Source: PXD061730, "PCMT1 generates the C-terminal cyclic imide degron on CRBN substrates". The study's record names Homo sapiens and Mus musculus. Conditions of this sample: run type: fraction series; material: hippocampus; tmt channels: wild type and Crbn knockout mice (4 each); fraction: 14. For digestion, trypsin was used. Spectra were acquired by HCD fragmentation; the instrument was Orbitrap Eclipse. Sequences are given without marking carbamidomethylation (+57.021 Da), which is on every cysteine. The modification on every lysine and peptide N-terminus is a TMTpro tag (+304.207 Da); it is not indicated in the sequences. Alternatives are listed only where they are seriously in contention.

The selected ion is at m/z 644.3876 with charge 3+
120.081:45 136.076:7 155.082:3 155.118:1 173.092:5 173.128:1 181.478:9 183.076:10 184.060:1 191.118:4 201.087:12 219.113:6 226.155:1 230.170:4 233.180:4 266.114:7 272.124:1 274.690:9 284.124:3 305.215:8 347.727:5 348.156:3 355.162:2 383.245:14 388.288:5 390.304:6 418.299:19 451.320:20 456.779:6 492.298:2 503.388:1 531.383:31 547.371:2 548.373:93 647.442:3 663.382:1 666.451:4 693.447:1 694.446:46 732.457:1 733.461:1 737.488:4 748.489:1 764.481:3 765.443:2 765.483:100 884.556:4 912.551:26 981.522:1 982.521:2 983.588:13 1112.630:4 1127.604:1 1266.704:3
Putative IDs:
* LLYAFAEATVPK (confidence 99%)
Formula: C80[13C]14H149N15[15N]4O23
Mass error: -0.8 ppm
Matched intensity: 86%
Backbone bonds with an ion: 11 of 11
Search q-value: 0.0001
Measured neutral mass: 1930.141 Da
What each peak is: 451.320 = y1; 548.373 = y2; 274.690 = y2^2; 647.442 = y3; 748.489 = y4; 418.299 = b1; 531.383 = b2; 694.446 = b3; 765.483 = b4; 912.551 = b5; 983.588 = b6; 1112.630 = b7; 1266.704 = b9-18; 390.304 = a1; 503.388 = a2; 666.451 = a3; 737.488 = a4; 884.556 = a5; 155.082 = internal-AT-18; 173.092 = internal-AT; 183.076 = internal-AE-18; 191.118 = internal-AF-28; 201.087 = internal-AE; 219.113 = internal-AF; 272.124 = internal-AEA; 348.156 = internal-FAE; 120.081 = immonium F; 136.076 = immonium Y; 305.215 = intact tag